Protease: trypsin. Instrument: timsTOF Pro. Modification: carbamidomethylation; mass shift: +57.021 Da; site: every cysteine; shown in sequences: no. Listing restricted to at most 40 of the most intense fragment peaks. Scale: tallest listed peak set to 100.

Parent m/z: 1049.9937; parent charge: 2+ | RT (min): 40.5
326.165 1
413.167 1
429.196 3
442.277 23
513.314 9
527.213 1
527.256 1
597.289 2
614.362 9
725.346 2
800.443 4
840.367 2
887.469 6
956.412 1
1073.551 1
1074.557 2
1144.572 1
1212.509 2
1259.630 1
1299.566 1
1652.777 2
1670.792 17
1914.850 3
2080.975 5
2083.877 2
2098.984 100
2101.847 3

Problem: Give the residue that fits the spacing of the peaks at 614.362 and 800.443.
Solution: They sit 186.081 apart, and that matches tryptophan (W) (residue mass 186.079).

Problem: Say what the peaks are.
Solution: 442.277 y4; 513.314 y5 +A; 614.362 y6 +T; 800.443 y7 +W; 887.469 y8 +S; 1073.551 y9 +W; 1144.572 y10 +A; 1259.630 y11 +D; 1670.792 y15; 1914.850 y17 +DE; 429.196 b4; 597.289 b6 +PA; 725.346 b7 +Q; 840.367 b8 +D; 1212.509 b11 +DAW; 1299.566 b12 +S; 1652.777 y15-H2O; 2098.984 p; 413.167 ADEP internal; 527.213 PAQDD internal

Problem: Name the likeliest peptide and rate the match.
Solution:
1. LADEPAQDDAWSWTAPGLR | very high, 99%

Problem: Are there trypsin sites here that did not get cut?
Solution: Zero.